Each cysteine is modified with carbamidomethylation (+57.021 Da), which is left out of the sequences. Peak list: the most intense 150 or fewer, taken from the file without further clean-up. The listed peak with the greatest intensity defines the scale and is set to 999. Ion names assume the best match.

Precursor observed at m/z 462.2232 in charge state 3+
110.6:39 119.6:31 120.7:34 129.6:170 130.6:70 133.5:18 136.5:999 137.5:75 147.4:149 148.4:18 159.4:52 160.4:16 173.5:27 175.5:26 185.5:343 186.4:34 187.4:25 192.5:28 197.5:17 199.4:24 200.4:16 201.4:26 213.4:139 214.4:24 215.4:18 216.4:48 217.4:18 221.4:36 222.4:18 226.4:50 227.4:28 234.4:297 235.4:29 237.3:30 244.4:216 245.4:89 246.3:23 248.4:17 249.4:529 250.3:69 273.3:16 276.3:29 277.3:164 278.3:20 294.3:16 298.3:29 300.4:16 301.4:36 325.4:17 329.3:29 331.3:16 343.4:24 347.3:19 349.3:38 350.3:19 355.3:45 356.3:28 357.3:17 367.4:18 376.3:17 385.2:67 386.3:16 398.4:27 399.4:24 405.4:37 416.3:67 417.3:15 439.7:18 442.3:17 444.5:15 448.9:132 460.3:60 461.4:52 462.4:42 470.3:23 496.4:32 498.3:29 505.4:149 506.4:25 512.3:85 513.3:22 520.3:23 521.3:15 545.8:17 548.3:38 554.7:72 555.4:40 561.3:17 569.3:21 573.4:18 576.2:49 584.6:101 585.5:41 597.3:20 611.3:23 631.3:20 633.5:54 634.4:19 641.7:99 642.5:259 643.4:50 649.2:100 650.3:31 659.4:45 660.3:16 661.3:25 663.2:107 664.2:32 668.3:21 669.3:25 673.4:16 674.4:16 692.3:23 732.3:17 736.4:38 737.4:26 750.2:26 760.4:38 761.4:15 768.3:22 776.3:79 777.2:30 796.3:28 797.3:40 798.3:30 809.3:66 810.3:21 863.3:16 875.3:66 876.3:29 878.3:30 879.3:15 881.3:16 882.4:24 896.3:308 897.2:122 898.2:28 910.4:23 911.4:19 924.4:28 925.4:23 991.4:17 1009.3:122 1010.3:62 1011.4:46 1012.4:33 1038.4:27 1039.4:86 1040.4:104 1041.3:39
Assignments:
| m/z | ion |
|---|---|
| 136.5 | imm Y |
| 249.4 | a2 |
| 896.3 | y7 |
| 234.4 | y2 |
| 277.3 | b2 |
| 505.4 | y8^2 |
| 147.4 | y1 |
| 448.9 | y7^2 |
| 1009.3 | y8 |
| 897.2 | y7 iso1 |
| 649.2 | y5 |
| 512.3 | y4 |
| 1010.3 | y8 iso1 |
| 736.4 | b6 |
| 349.3 | y3 |
| 650.3 | y5 iso1 |
| 513.3 | y4 iso1 |
Shortlist:
* YLVLSCHYDSK, probability 99%
Error: -1.1 ppm | Bonds covered: 8 of 10 | Observed mass: 1383.648 Da

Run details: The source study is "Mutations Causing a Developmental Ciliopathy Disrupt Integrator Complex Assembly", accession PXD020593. The study covers Drosophila melanogaster and Homo sapiens. Conditions of this sample: strain: S2. Digestion was done with trypsin. The experiment used Orbitrap Fusion as its mass spectrometer. Fragments were measured at unit resolution, so match them within 0.5 m/z.